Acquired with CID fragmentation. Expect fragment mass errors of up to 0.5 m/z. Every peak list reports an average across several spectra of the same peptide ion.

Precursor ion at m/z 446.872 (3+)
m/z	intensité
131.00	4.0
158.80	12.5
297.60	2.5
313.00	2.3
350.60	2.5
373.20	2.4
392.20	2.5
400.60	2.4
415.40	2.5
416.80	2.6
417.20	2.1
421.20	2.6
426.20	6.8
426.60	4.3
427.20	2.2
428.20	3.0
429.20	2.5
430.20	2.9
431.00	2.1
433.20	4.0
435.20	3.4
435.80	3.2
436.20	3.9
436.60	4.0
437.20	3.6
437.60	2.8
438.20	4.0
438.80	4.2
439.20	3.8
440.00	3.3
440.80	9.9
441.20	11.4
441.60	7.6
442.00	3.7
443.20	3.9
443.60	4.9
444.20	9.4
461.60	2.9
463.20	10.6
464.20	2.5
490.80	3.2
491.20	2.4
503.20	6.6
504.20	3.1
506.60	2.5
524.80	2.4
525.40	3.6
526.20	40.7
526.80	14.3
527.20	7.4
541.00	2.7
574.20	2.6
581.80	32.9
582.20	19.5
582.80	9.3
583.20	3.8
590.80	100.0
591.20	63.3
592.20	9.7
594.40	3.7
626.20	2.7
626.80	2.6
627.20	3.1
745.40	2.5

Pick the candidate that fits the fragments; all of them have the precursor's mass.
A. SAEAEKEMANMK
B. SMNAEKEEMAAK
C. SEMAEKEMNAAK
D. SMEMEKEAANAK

Candidate A, SAEAEKEMANMK. A count of matched b and y ions gives 13 for A, 3 for B, 2 for C and 4 for D.

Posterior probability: 99%
Assignments: 392.20 y3; 463.20 y4; 594.40 y5; 526.20 y9++; 590.80 y10++; 745.40 b7; 581.80 y10-H2O++; 441.20 prec-H2O+++; 464.20 y4 iso1